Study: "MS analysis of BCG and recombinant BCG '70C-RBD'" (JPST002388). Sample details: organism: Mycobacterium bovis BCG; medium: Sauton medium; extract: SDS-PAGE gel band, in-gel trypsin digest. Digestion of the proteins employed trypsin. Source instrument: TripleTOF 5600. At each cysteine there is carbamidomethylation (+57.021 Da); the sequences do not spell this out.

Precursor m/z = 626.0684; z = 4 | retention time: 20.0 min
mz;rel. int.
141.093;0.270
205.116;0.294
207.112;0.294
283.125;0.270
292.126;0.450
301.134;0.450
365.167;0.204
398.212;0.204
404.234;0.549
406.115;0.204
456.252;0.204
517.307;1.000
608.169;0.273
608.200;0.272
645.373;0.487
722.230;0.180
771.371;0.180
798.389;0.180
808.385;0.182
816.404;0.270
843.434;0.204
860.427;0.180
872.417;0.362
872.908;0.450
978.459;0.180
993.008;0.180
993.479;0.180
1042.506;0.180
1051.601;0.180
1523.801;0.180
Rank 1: SKAEAESLYQSKYEELQITAGR, 0.60; or other, 0.40
Neutral mass: 2500.244 Da
Matched peaks:
m/z 398.212: b4-H2O+
m/z 404.234: y4+
m/z 517.307: y5+
m/z 645.373: y6+
m/z 798.389: b8-H2O+
m/z 816.404: b8+
m/z 843.434: y14++
m/z 872.417: b15++